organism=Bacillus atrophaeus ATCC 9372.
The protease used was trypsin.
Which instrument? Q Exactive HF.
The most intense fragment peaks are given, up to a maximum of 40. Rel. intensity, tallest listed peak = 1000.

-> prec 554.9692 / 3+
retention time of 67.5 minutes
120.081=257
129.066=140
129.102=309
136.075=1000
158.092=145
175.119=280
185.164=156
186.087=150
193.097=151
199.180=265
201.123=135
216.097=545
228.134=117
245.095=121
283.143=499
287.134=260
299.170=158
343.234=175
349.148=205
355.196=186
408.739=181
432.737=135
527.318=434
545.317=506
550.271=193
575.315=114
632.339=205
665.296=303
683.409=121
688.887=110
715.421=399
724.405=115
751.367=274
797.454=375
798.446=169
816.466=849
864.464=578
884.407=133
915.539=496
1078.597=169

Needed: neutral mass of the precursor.
1661.886 Da, which is the difference m/z − 1.00728 multiplied by 3.

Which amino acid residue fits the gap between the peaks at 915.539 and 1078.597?
With a residue mass of 163.063, tyrosine (Y) matches the gap of 163.058.

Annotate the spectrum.
y1+: 175.12
y5+: 545.32
y7+: 715.42
y8+: 816.47
y8++: 408.74
y9+: 915.54
y10+: 1078.60
y11++: 575.32
y12++: 632.34
y13++: 688.89
y14++: 724.41
b2+: 216.10
b3+: 287.13
y1-NH3+: 158.09
y8-H2O+: 798.45
GA internal: 129.07
NA internal: 186.09
VT internal: 201.12
LN internal: 228.13
NAL internal: 299.17
NAY internal: 349.15
Imm-Y: 136.08

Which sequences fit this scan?
TNALNAYVTGIGANKR, very strong
Looks chimeric with: YFNGVPSPVK (2+, m/z 554.30): y3+ 343.23, y5+ 527.32, y7+ 683.41, y8+ 797.45